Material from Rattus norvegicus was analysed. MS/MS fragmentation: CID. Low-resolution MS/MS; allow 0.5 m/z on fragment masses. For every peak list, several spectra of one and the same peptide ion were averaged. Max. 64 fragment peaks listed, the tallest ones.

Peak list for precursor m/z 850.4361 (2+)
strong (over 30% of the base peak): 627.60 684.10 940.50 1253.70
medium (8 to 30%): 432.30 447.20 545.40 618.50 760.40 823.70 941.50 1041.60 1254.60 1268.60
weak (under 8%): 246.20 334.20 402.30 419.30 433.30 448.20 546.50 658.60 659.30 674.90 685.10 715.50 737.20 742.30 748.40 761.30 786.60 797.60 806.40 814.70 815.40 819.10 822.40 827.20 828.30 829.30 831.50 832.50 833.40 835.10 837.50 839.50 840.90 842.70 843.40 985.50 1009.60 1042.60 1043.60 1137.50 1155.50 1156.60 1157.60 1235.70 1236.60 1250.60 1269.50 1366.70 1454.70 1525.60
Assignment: GFELPDTPQGLIGEAR (99%)
Mods: none
Calculated mass: 1698.8577 Da
Intensity explained: 78%
Bonds covered: 9 of 15
Order taken from the database: G1-F2, P5-D6, P8-Q9, G10-L11, G13-E14, A15-R16
Interpreted peaks: 246.20 (y(2)), 334.20 (b(3)), 432.30 (y(4)), 433.30 (y(4) isotope), 447.20 (b(4)), 448.20 (b(4) isotope), 545.40 (y(5)), 546.50 (y(5) isotope), 618.50 (y(12)-H2O++), 627.60 (y(12)++), 659.30 (b(6)), 674.90 (y(13)-H2O++), 684.10 (y(13)++), 715.50 (y(7)), 742.30 (b(7)-H2O), 748.40 (y(14)++), 760.40 (b(7)), 761.30 (b(7) isotope), 839.50 (b(8)-H2O), 940.50 (y(9)), 941.50 (y(9) isotope), 985.50 (b(9)), 1041.60 (y(10)), 1155.50 (b(11)), 1235.70 (y(12)-H2O), 1250.60 (b(12)-H2O), 1253.70 (y(12)), 1254.60 (y(12) isotope), 1268.60 (b(12)), 1269.50 (b(12) isotope), 1454.70 (b(14))